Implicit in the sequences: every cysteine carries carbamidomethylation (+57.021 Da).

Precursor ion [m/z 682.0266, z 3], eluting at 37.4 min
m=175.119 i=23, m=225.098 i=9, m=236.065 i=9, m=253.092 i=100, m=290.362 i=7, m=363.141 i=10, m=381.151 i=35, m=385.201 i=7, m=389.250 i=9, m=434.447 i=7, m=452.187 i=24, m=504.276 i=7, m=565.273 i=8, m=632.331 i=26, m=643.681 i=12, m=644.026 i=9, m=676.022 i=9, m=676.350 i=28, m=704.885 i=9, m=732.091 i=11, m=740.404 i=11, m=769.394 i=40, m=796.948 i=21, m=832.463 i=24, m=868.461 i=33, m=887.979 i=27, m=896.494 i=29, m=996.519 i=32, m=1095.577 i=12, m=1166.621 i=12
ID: DHQALAK(+114.04)AVQVHQDTLR (secure)
Theoretical neutral mass: 2043.0610 Da; Cleavages seen: 14 of 16; From protein: Protein argonaute-2 (Ago2, Q8CJG0); Protein positions: 839-855; Species: Mus musculus
Matched peaks: y1 (175.119) | a2 (225.098) | b2 (253.092) | b3-H2O (363.141) | b3 (381.151) | y6^2 (385.201) | y3 (389.250) | b4 (452.187) | y4 (504.276) | b5 (565.273) | y5 (632.331) | y16^3 (643.681) | prec-H2O^3 (676.022) | prec-NH3^3 (676.350) | y11^2 (704.885) | y12^2 (740.404) | y6 (769.394) | y13^2 (796.948) | y14^2 (832.463) | y7 (868.461) | y15-NH3^2 (887.979) | y15^2 (896.494) | y8 (996.519) | y10 (1166.621)

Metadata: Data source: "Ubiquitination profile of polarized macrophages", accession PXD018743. The sample was prepared from Mus musculus. Sample details: material: macrophages; treatment: vehicle (PBS); extract: K-ε-GG ubiquitin remnant peptide enrichment. Enzymatic digestion was performed using trypsin. MS2 spectra: HCD, acquired on Q Exactive.